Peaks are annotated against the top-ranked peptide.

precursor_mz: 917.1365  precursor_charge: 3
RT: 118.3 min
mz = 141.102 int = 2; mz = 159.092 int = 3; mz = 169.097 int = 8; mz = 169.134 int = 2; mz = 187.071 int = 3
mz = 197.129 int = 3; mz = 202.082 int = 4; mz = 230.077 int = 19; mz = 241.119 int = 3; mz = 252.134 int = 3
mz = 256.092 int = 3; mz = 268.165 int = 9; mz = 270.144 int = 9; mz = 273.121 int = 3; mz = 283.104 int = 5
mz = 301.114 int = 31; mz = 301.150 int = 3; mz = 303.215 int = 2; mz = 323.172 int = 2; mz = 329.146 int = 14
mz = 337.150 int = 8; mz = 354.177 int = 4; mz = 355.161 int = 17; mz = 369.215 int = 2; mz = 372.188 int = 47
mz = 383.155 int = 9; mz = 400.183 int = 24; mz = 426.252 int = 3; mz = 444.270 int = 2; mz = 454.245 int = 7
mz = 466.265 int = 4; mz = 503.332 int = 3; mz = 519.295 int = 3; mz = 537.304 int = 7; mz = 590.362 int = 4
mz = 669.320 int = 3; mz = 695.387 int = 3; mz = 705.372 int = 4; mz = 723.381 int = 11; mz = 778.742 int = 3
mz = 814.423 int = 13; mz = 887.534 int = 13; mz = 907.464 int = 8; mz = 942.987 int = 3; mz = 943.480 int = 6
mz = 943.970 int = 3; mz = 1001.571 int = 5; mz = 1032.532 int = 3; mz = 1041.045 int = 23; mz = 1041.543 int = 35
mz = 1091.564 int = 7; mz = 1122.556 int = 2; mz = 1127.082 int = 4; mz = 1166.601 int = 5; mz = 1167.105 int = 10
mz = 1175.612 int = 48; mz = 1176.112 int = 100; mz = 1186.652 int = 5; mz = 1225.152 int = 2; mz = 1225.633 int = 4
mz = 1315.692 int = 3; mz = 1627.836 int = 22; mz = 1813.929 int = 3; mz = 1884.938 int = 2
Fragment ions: 1176.112 -> y22++ 13C, 1175.612 -> y22++, 372.188 -> a4+, 1041.543 -> y19++ 13C, 301.114 -> b3+, 400.183 -> b4+, 1041.045 -> y19++, 1627.836 -> y15+, 230.077 -> int N(+0.98)N, 329.146 -> int N(+0.98)NV, 887.534 -> y8+, 814.423 -> y15++, 1167.105 -> y22-NH3++, 270.144 -> int PAT, 268.165 -> int VPA, 383.155 -> b4-NH3+, 907.464 -> y16++, 169.097 -> int PA, 537.304 -> int PATPVA, 454.245 -> int PVAW, 1091.564 -> y20++, 943.480 -> y17++ 13C, 1186.652 -> y11+, 1166.601 -> y22-H2O++, 1001.571 -> y9+, 283.104 -> b3-H2O+, 202.082 -> int N(+0.98)N-CO, 590.362 -> y5+, 466.265 -> int PATPV, 1127.082 -> y21++, 1813.929 -> y16+, 187.071 -> b2+, 159.092 -> imm. W, 942.987 -> y17++, 273.121 -> a3+, 669.320 -> b7+, 252.134 -> int PAT-H2O, 503.332 -> y4+, 1315.692 -> y12+, 1032.532 -> y19-NH3++, 197.129 -> int VP, 1884.938 -> y17+, 1122.556 -> b11+, 303.215 -> y2+, 444.270 -> y8++, 1225.152 -> y23++, 141.102 -> int PA-CO, 369.215 -> int VPAT, 169.134 -> int VP-CO
Candidate: AN(+0.98)NVPATPVAWPSQEGQNPSLSSIRK
Chance of being right: 98%
Molecular formula: C119H189N35O40 | Calculated monoisotopic mass: 2748.3831 Da | Error: +1.7 ppm | Backbone bonds with an ion: 16 of 25 | Protein's organism: Homo sapiens | Neutral mass: 2748.388 Da | Order not shown by the fragments: A1-N2, P8-V9, P12-Q14, G16-Q17, P19-L21, S23-I24, R25-K26

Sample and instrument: Taxonomy: Homo sapiens. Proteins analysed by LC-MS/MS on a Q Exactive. Experimental condition: method: Q Exactive, LC-MS/MS. The fragmentation method was HCD.